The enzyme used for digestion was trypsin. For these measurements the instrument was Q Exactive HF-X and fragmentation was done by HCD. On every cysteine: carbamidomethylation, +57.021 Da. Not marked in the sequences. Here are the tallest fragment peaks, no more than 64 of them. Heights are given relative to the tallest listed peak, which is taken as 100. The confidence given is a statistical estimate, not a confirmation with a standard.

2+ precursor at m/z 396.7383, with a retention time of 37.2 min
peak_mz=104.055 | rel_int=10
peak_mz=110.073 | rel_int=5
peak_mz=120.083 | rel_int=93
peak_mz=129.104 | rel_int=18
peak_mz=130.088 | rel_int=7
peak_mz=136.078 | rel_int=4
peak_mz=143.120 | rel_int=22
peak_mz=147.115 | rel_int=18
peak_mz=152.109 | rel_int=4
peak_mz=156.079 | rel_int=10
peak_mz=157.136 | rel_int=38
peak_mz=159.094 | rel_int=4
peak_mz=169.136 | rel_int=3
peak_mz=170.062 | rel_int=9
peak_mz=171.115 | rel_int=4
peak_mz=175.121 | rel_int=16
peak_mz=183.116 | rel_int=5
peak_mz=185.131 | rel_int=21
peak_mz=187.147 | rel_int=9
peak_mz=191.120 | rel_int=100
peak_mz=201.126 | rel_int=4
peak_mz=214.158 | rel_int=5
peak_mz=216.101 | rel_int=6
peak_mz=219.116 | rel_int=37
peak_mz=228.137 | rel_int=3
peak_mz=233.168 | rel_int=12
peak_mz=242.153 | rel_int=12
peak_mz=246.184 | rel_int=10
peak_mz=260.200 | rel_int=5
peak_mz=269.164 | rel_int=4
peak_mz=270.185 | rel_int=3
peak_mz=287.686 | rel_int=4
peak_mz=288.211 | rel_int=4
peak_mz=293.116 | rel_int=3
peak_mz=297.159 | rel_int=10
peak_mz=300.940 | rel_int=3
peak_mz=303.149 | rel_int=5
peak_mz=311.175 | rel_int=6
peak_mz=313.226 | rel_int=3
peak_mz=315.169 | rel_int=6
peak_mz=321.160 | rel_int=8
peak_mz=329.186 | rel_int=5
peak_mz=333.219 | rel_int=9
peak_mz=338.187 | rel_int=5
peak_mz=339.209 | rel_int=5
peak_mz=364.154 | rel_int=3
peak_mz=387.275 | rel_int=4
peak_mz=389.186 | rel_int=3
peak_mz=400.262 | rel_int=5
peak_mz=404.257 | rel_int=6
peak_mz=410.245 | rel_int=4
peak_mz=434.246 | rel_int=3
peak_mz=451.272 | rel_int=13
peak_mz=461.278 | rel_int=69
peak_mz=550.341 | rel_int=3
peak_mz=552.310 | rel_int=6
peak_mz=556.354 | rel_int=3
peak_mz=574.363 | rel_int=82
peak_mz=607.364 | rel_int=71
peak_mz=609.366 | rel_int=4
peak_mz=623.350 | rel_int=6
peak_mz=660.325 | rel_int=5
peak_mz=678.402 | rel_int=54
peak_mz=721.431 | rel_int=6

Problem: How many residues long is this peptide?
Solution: Residues: 8.

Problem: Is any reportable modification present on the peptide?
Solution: None.

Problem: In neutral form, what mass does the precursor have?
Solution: Take the m/z, subtract 1.00728, multiply what remains by 2, and you get 791.462 Da.

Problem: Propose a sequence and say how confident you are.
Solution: AFIGASVK (0.99)

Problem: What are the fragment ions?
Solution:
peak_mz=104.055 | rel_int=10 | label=?
peak_mz=110.073 | rel_int=5 | label=?
peak_mz=120.083 | rel_int=93 | label=Imm-F
peak_mz=129.104 | rel_int=18 | label=y1-H2O
peak_mz=130.088 | rel_int=7 | label=y1-NH3
peak_mz=136.078 | rel_int=4 | label=?
peak_mz=143.120 | rel_int=22 | label=IG-CO internal
peak_mz=147.115 | rel_int=18 | label=y1
peak_mz=152.109 | rel_int=4 | label=?
peak_mz=156.079 | rel_int=10 | label=?
peak_mz=157.136 | rel_int=38 | label=?
peak_mz=159.094 | rel_int=4 | label=?
peak_mz=169.136 | rel_int=3 | label=?
peak_mz=170.062 | rel_int=9 | label=?
peak_mz=171.115 | rel_int=4 | label=IG internal
peak_mz=175.121 | rel_int=16 | label=?
peak_mz=183.116 | rel_int=5 | label=?
peak_mz=185.131 | rel_int=21 | label=?
peak_mz=187.147 | rel_int=9 | label=?
peak_mz=191.120 | rel_int=100 | label=a2
peak_mz=201.126 | rel_int=4 | label=?
peak_mz=214.158 | rel_int=5 | label=?
peak_mz=216.101 | rel_int=6 | label=GAS internal
peak_mz=219.116 | rel_int=37 | label=b2
peak_mz=228.137 | rel_int=3 | label=?
peak_mz=233.168 | rel_int=12 | label=?
peak_mz=242.153 | rel_int=12 | label=IGA internal
peak_mz=246.184 | rel_int=10 | label=y2
peak_mz=260.200 | rel_int=5 | label=?
peak_mz=269.164 | rel_int=4 | label=?
peak_mz=270.185 | rel_int=3 | label=?
peak_mz=287.686 | rel_int=4 | label=y6²⁺
peak_mz=288.211 | rel_int=4 | label=?
peak_mz=293.116 | rel_int=3 | label=?
peak_mz=297.159 | rel_int=10 | label=?
peak_mz=300.940 | rel_int=3 | label=?
peak_mz=303.149 | rel_int=5 | label=?
peak_mz=311.175 | rel_int=6 | label=?
peak_mz=313.226 | rel_int=3 | label=?
peak_mz=315.169 | rel_int=6 | label=GASV internal
peak_mz=321.160 | rel_int=8 | label=?
peak_mz=329.186 | rel_int=5 | label=IGAS internal
peak_mz=333.219 | rel_int=9 | label=y3
peak_mz=338.187 | rel_int=5 | label=?
peak_mz=339.209 | rel_int=5 | label=?
peak_mz=364.154 | rel_int=3 | label=?
peak_mz=387.275 | rel_int=4 | label=?
peak_mz=389.186 | rel_int=3 | label=?
peak_mz=400.262 | rel_int=5 | label=?
peak_mz=404.257 | rel_int=6 | label=y4
peak_mz=410.245 | rel_int=4 | label=?
peak_mz=434.246 | rel_int=3 | label=?
peak_mz=451.272 | rel_int=13 | label=?
peak_mz=461.278 | rel_int=69 | label=y5
peak_mz=550.341 | rel_int=3 | label=?
peak_mz=552.310 | rel_int=6 | label=?
peak_mz=556.354 | rel_int=3 | label=y6-H2O
peak_mz=574.363 | rel_int=82 | label=y6
peak_mz=607.364 | rel_int=71 | label=?
peak_mz=609.366 | rel_int=4 | label=?
peak_mz=623.350 | rel_int=6 | label=?
peak_mz=660.325 | rel_int=5 | label=?
peak_mz=678.402 | rel_int=54 | label=?
peak_mz=721.431 | rel_int=6 | label=y7

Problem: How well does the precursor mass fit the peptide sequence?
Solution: From the calculated m/z, 396.7343, an error of +10.0 ppm follows.

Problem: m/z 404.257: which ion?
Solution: Peak at m/z 404.257, assigned y4: the last 4 residues (ASVK), charge 1+.

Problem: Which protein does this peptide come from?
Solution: CTP synthase (pyrG, A0AAW9JQY5, Carnobacterium maltaromaticum), residues 524 to 531.

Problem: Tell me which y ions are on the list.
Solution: y1, y2, y3, y4, y5, y6 and y7.